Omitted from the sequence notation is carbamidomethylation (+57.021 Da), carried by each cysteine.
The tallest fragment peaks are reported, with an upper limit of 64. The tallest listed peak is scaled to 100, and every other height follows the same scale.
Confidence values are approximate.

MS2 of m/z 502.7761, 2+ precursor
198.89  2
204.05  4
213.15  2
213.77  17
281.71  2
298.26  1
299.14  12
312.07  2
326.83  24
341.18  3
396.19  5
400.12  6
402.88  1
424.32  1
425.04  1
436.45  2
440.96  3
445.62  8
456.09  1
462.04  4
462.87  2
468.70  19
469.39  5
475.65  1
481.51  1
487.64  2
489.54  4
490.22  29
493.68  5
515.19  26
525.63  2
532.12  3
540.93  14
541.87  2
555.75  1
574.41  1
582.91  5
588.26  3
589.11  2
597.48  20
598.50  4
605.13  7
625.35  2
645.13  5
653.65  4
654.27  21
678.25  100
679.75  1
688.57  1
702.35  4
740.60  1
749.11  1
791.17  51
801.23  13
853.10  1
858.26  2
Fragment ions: 678.25 = y6 | 791.17 = y7 | 490.22 = b5 | 515.19 = y5 | 326.83 = b4 | 213.77 = b3 | 801.23 = b8 | 299.14 = a4 | 445.62 = y8²⁺ | 605.13 = b6 | 400.12 = y4 | 493.68 = p-H2O²⁺ | 396.19 = y7²⁺ | 204.05 = y2 | 702.35 = b7
Best hit: GGVLYDPVGK [high]
Elemental formula: C46H73N11O14 | Calculated mass: 1003.5338 Da | Measured neutral mass: 1003.538 Da | Order taken from the database: G9-K10

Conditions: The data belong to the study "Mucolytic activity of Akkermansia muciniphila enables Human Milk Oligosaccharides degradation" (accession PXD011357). This sample is of Akkermansia muciniphila ATCC BAA-835 origin. Sample details: strain: Muc T (ATCC BAA-835); material: cells; genotype: wild type; medium: basal medium with 0.5% purified mucin; time: 15 h. The protein sample was treated with trypsin for digestion. Recorded with CID fragmentation (instrument: LTQ Orbitrap). The fragment scans are low resolution (about ±0.5 m/z).